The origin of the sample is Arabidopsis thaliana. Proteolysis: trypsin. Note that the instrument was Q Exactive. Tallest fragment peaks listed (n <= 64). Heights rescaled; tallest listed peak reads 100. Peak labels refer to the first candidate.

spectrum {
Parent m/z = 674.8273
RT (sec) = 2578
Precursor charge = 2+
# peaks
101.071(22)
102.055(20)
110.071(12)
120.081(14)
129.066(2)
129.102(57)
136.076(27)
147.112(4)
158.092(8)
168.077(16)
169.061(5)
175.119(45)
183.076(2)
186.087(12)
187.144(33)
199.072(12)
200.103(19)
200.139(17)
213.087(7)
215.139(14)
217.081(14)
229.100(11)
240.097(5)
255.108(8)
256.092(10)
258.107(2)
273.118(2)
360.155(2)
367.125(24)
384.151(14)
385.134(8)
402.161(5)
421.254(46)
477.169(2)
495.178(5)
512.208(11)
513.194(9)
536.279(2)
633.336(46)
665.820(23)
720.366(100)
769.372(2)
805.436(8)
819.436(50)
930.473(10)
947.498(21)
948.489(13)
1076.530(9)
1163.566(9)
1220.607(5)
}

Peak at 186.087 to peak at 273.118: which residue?
The step is 87.031; serine (S) has residue mass 87.032 and matches it.

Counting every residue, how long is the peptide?
The peptide is 12 residues long.

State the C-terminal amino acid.
Arginine, i.e. R.

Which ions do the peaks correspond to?
175.119 is y1, 421.254 is y3, 536.279 is y4, 633.336 is y5, 720.366 is y6, 819.436 is y7, 947.498 is y8, 1076.530 is y9, 1163.566 is y10, 186.087 is b2, 273.118 is b3, 402.161 is b4, 930.473 is y8-17, 168.077 is b2-18, 169.061 is b2-17, 255.108 is b3-18, 256.092 is b3-17, 384.151 is b4-18, 385.134 is b4-17, 512.208 is b5-18, 513.194 is b5-17, 101.071 is a1, 158.092 is a2, 665.820 is parent-18^2, 199.072 is internal SE-18, 213.087 is internal PD, 217.081 is internal SE, 240.097 is internal EQ-18, 258.107 is internal EQ, 360.155 is internal PDF, 102.055 is imm E, 120.081 is imm F

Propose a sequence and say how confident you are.
QGSEQVSPDFVR
Conf.: almost certain

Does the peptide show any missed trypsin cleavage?
Missed sites: 0.

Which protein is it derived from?
Uncharacterized membrane protein At1g16860 (At1g16860, Q9FZ45), residues 381 to 392 (shared; other genes: 1).

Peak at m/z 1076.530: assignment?
That's y9 at m/z 1076.530, in other words the last 9 residues (EQVSPDFVR), charge 1+.

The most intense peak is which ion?
mz=720.366; ion=y6; description=the last 6 residues (SPDFVR), charge 1+